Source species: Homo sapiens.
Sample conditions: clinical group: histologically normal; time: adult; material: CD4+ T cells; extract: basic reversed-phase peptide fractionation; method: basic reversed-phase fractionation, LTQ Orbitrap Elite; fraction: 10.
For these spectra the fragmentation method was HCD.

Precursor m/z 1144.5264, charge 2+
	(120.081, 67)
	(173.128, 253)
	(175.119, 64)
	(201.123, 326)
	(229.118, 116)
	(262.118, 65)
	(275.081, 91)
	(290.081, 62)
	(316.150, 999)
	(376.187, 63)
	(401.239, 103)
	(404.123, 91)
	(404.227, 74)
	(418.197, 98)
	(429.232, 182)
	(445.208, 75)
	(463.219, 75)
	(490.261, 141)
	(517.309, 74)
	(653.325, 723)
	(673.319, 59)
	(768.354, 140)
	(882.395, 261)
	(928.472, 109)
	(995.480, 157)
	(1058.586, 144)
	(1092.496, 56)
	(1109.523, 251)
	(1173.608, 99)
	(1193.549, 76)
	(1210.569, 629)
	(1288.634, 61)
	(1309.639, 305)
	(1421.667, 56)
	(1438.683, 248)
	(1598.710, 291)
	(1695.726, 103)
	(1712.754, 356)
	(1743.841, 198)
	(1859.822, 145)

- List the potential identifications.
  SLDLFNC[Carbamidomethyl]EVTNLNDYRESV
Confidence in the match: 99%

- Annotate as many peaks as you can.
  316.15 → b3
653.33 → y5
1210.57 → y10
1712.75 → y14
201.12 → b2
1309.64 → y11
1598.71 → y13
882.40 → y7
173.13 → a2
1109.52 → y9
1438.68 → y12
429.23 → b4
995.48 → y8
1859.82 → y15
490.26 → y4
768.35 → y6
229.12 → int. LD
1695.73 → y14-NH3
401.24 → a4
275.08 → int. NC[Carbamidomethyl]
404.12 → int. NC[Carbamidomethyl]E
1193.55 → y10-NH3
120.08 → imm. F
262.12 → int. FN
376.19 → int. DLF
290.08 → int. C[Carbamidomethyl]E
673.32 → b6-NH3
1092.50 → y9-NH3

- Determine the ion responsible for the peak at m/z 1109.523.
  The peak at m/z 1109.523 is y9: the last 9 residues (NLNDYRESV), charge 1+.

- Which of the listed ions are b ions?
  b2, b3 and b4.